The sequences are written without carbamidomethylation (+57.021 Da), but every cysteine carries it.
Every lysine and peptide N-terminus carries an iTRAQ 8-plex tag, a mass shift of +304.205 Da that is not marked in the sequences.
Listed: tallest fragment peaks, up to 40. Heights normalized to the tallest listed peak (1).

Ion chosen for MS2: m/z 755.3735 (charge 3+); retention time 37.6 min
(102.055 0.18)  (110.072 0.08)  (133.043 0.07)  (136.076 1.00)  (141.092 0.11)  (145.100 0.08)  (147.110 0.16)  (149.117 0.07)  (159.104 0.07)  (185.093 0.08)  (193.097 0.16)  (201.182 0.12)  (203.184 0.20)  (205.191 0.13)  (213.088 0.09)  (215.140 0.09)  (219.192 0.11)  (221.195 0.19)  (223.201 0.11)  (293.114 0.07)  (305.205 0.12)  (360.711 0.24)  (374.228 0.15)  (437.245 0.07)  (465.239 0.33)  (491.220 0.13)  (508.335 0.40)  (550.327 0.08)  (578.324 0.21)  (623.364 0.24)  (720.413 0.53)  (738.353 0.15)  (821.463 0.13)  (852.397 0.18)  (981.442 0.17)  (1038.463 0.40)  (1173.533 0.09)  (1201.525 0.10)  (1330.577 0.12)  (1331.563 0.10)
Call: CLCNEGYELTPDGK
Reliability: 99%
Modifications: only the fixed ones; Elemental formula: C82[13C]14H154N24[15N]2O32S2; Calculated mass: 2263.1074 Da; Precursor error: -3.9 ppm; Explained intensity: 71%; Precursor neutral mass: 2263.099 Da; Order taken from the database: G13-K14
Peak identities:
(102.055 0.18)(imm(E))  (110.072 0.08)(unassigned)  (133.043 0.07)(imm(C(cam)))  (136.076 1.00)(imm(Y))  (141.092 0.11)(unassigned)  (145.100 0.08)(unassigned)  (147.110 0.16)(unassigned)  (149.117 0.07)(unassigned)  (159.104 0.07)(unassigned)  (185.093 0.08)(int(PD-CO))  (193.097 0.16)(unassigned)  (201.182 0.12)(unassigned)  (203.184 0.20)(unassigned)  (205.191 0.13)(unassigned)  (213.088 0.09)(int(PD))  (215.140 0.09)(int(LT))  (219.192 0.11)(unassigned)  (221.195 0.19)(unassigned)  (223.201 0.11)(unassigned)  (293.114 0.07)(int(YE))  (305.205 0.12)(unassigned)  (360.711 0.24)(y4++)  (374.228 0.15)(unassigned)  (437.245 0.07)(a1+)  (465.239 0.33)(b1+)  (491.220 0.13)(unassigned)  (508.335 0.40)(y2+)  (550.327 0.08)(a2+)  (578.324 0.21)(b2+)  (623.364 0.24)(y3+)  (720.413 0.53)(y4+)  (738.353 0.15)(b3+)  (821.463 0.13)(y5+)  (852.397 0.18)(b4+)  (981.442 0.17)(b5+)  (1038.463 0.40)(b6+)  (1173.533 0.09)(a7+)  (1201.525 0.10)(b7+)  (1330.577 0.12)(b8+)  (1331.563 0.10)(unassigned)

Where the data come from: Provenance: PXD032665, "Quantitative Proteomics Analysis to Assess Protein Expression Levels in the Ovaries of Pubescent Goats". The origin of the sample is Capra hircus. Ovarian proteins extracted, trypsin digested, iTRAQ labelled and pooled; Easy-nLC 1200 C18 nano-LC (60 min gradient) coupled to Orbitrap Exploris 480, nano-ESI positive, data-dependent acquisition with HCD. Sample conditions: strain: Anhui white goat; material: ovary; itraq mix: prepubertal and pubertal ovaries. The digestion used trypsin.